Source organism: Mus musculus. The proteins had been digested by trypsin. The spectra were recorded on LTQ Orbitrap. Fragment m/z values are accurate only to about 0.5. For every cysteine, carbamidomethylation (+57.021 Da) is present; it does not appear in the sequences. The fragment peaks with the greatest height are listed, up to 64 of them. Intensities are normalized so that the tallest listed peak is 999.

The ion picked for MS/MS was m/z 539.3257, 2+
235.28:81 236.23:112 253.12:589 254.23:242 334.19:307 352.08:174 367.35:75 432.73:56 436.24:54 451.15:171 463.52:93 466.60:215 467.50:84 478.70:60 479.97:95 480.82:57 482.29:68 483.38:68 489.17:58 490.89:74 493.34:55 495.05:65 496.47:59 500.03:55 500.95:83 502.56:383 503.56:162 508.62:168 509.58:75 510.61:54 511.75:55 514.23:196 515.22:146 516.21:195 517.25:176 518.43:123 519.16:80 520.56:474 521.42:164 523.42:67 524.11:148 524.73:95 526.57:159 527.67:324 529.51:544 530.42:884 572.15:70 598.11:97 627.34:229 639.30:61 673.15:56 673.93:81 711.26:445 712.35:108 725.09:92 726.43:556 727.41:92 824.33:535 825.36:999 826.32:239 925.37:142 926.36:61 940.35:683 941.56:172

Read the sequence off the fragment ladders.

Charge 2+ and m/z 539.3257 put the neutral mass of the precursor at 1076.637 Da.

Series: y; read from: C-terminus; start: water plus a proton (19.018):
y(n) 367.35: +348.33 = an unresolved gap
y(n) 627.34: +259.99 = possibly E + M, or F + L/I, or L/I + M(+15.99), or P + Y (order not shown)
y(n) 726.43: +99.09 = V
y(n) 825.36: +98.93 = V
y(n) 940.35: +114.99 = D
Difference between MH+ and the last y ion: 137.29 = H

b-ion ladder, read starting at the N-terminus, from a single proton (1.007):
b2 253.12: +252.11 = possibly D + H (order not shown)
b3 352.08: +98.96 = V
b4 451.15: +99.07 = V
b5 598.11: +146.96 = F
b6 711.26: +113.15 = L/I
b7 824.33: +113.07 = L/I
b8 925.37: +101.04 = T
Last b ion to whole peptide (MH+, less water): 134.26 = an unresolved gap

Partial sequence: HDVVFLLT[gap 134.26]. Any L could be I.

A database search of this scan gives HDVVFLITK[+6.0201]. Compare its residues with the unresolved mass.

134.26: K[+6.0201], 134.115 by calculation
Whole peptide: calculated 1076.633 Da, measured 1076.637.

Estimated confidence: 99%
Annotation:
  253.12 b(2)
  334.19 b(3)-H2O
  352.08 b(3)
  367.35 y(3)
  451.15 b(4)
  530.42 prec-H2O++
  598.11 b(5)
  627.34 y(5)
  711.26 b(6)
  712.35 b(6) isotope
  726.43 y(6)
  727.41 y(6) isotope
  824.33 b(7)
  825.36 y(7)
  826.32 y(7) isotope
  925.37 b(8)
  926.36 b(8) isotope
  940.35 y(8)